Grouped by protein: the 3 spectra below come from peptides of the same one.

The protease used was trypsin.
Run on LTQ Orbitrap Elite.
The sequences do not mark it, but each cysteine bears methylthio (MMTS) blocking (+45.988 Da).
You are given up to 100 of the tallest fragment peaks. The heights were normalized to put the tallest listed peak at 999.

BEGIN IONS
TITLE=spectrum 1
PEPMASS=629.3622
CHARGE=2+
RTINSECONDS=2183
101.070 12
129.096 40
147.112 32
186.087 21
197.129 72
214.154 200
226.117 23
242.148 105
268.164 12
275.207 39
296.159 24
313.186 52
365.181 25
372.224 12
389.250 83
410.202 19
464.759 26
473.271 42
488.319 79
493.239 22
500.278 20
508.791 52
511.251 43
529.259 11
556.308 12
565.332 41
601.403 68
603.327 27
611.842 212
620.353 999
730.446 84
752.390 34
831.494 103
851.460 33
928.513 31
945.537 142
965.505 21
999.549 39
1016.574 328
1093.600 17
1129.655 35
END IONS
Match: QLANTEIVNKK
Probability correct: 0.99
Ions assigned: 147.112 = y1+ +K, 275.207 = y2+ +K, 389.250 = y3+ +N, 488.319 = y4+ +V, 601.403 = y5+ +I, 730.446 = y6+ +E, 831.494 = y7+ +T, 945.537 = y8+ +N, 473.271 = y8++, 1016.574 = y9+ +A, 508.791 = y9++, 1129.655 = y10+ +L, 565.332 = y10++, 242.148 = b2+ +QL, 313.186 = b3+ +A, 556.308 = b10++, 372.224 = y3-NH3+, 928.513 = y8-NH3+, 464.759 = y8-NH3++, 999.549 = y9-NH3+, 500.278 = y9-NH3++, 296.159 = b3-NH3+, 410.202 = b4-NH3+, 511.251 = b5-NH3+, 752.390 = b7-H2O+, 851.460 = b8-H2O+, 965.505 = b9-H2O+, 1093.600 = b10-H2O+, 101.070 = a1+, 214.154 = a2+, 620.353 = p-H2O++, 186.087 = internal-AN

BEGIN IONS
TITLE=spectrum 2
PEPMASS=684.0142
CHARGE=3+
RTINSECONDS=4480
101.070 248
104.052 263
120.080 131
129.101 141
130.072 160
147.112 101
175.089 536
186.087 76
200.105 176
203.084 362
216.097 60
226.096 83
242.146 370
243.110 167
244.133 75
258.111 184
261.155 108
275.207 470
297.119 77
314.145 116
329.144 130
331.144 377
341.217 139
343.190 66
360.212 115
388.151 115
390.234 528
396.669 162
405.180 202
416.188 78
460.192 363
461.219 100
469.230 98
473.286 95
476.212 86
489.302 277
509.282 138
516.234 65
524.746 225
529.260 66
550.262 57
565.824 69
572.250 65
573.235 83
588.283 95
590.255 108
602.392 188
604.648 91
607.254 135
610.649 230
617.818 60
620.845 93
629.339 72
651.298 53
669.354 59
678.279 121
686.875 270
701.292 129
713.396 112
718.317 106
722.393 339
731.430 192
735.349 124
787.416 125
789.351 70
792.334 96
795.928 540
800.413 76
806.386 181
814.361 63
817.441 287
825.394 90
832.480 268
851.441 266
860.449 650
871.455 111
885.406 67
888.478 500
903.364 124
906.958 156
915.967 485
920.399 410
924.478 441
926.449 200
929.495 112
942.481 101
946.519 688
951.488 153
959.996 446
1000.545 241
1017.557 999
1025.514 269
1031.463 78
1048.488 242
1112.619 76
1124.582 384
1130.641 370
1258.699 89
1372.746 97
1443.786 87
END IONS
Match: MAQEFANQLANTEIVN(deam)KK
Probability correct: 0.99
Ions assigned: 147.112 = y1+ +K, 275.207 = y2+ +K, 390.234 = y3+ +N(deam), 489.302 = y4+ +V, 602.392 = y5+ +I, 731.430 = y6+ +E, 832.480 = y7+ +T, 946.519 = y8+ +N, 1017.557 = y9+ +A, 509.282 = y9++, 1130.641 = y10+ +L, 565.824 = y10++, 1258.699 = y11+ +Q, 1372.746 = y12+ +N, 686.875 = y12++, 1443.786 = y13+ +A, 722.393 = y13++, 795.928 = y14++ +F, 860.449 = y15++ +E, 924.478 = y16++ +Q, 959.996 = y17++ +A, 203.084 = b2+ +MA, 331.144 = b3+ +Q, 607.254 = b5+ +EF, 792.334 = b7+ +AN, 920.399 = b8+ +Q, 129.101 = y1-H2O+, 929.495 = y8-NH3+, 620.845 = y11-H2O++, 787.416 = y14-NH3++, 851.441 = y15-H2O++, 915.967 = y16-NH3++, 951.488 = y17-NH3++, 903.364 = b8-NH3+, 175.089 = a2+, 1025.514 = p++, 186.087 = internal-AN, 200.105 = internal-AQ, 216.097 = internal-NT, 243.110 = internal-NQ, 258.111 = internal-QE, 314.145 = internal-ANQ, 329.144 = internal-AQE, 476.212 = internal-AQEF, 101.070 = immonium Q, 104.052 = immonium M, 120.080 = immonium F

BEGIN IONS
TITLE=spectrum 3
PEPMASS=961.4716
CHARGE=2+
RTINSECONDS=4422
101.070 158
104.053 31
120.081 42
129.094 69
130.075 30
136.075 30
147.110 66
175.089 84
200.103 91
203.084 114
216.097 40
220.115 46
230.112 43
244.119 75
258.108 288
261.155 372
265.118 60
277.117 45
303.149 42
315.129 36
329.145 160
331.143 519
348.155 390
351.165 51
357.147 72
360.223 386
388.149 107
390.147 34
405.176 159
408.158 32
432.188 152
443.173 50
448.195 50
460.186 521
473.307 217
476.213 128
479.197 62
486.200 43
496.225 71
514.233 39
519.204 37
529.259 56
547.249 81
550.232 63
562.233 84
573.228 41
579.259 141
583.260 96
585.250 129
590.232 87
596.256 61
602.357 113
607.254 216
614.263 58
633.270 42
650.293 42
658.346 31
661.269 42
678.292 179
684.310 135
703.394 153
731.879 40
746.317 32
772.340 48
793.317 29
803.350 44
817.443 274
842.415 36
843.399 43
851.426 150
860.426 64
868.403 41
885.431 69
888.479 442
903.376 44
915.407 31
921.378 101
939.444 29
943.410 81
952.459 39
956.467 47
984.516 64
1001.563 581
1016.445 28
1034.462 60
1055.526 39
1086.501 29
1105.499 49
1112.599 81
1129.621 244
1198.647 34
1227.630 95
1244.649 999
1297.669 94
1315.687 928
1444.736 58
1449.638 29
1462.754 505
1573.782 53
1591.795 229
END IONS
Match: MAQEFAN(deam)QLANTEIVNK
Probability correct: 0.99
Ions assigned: 147.110 = y1+ +K, 261.155 = y2+ +N, 360.223 = y3+ +V, 473.307 = y4+ +I, 602.357 = y5+ +E, 703.394 = y6+ +T, 817.443 = y7+ +N, 888.479 = y8+ +A, 1001.563 = y9+ +L, 1129.621 = y10+ +Q, 1244.649 = y11+ +N(deam), 1315.687 = y12+ +A, 658.346 = y12++, 1462.754 = y13+ +F, 731.879 = y13++, 1591.795 = y14+ +E, 860.426 = y15++ +Q, 203.084 = b2+ +MA, 331.143 = b3+ +Q, 460.186 = b4+ +E, 607.254 = b5+ +F, 678.292 = b6+ +A, 793.317 = b7+ +N(deam), 921.378 = b8+ +Q, 1034.462 = b9+ +L, 1105.499 = b10+ +A, 1449.638 = b13+ +NTE, 1112.599 = y10-NH3+, 1227.630 = y11-NH3+, 1297.669 = y12-H2O+, 1444.736 = y13-H2O+, 1573.782 = y14-H2O+, 851.426 = y15-H2O++, 590.232 = b5-NH3+, 661.269 = b6-NH3+, 1016.445 = b9-H2O+, 175.089 = a2+, 303.149 = a3+, 432.188 = a4+, 579.259 = a5+, 650.293 = a6+, 952.459 = p-H2O++, 200.103 = internal-AQ, 216.097 = internal-NT, 230.112 = internal-QE-CO, 258.108 = internal-QE, 277.117 = internal-EF, 315.129 = internal-AN(deam)Q, 329.145 = internal-AQE, 348.155 = internal-EFA, 405.176 = internal-QEF, 476.213 = internal-AQEF, 101.070 = immonium Q, 104.053 = immonium M, 120.081 = immonium F

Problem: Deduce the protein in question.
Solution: Uncharacterized protein (PSON_ATCC_30995.1.T0880154, A0A8S1PVU4, Paramecium sonneborni).

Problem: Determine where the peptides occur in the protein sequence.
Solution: MAQEFANQLANTEIVNK (308-324), MAQEFANQLANTEIVNKK (308-325), QLANTEIVNKK (315-325).

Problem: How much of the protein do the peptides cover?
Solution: 2% of the sequence (18 out of 774 residues).